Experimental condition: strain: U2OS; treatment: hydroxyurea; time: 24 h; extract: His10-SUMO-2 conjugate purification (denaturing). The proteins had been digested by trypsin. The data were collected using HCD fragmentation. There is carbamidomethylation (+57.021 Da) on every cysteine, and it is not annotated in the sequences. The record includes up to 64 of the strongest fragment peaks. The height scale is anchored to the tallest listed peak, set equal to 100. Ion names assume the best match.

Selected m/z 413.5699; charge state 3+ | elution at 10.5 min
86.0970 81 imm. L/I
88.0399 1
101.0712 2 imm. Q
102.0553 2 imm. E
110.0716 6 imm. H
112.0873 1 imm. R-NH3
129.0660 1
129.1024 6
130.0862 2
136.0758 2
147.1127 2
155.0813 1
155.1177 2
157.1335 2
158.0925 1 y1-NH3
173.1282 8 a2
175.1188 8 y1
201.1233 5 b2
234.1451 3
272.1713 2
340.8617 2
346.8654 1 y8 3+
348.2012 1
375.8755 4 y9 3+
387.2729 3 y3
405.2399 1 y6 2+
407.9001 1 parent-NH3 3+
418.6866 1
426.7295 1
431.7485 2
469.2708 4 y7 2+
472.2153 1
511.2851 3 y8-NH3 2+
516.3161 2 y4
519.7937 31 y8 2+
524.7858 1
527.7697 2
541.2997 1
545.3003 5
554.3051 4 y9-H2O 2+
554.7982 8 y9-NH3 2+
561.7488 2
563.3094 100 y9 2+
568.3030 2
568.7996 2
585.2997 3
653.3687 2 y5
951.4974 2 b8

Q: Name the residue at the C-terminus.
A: The residue is arginine (R).

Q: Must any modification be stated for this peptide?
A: No modifications to list.

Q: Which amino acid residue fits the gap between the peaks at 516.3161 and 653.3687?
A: The match is histidine (H): gap 137.0526, residue mass 137.0589.

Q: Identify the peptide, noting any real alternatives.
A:
  ISTQRHEVIR (confident, 99%)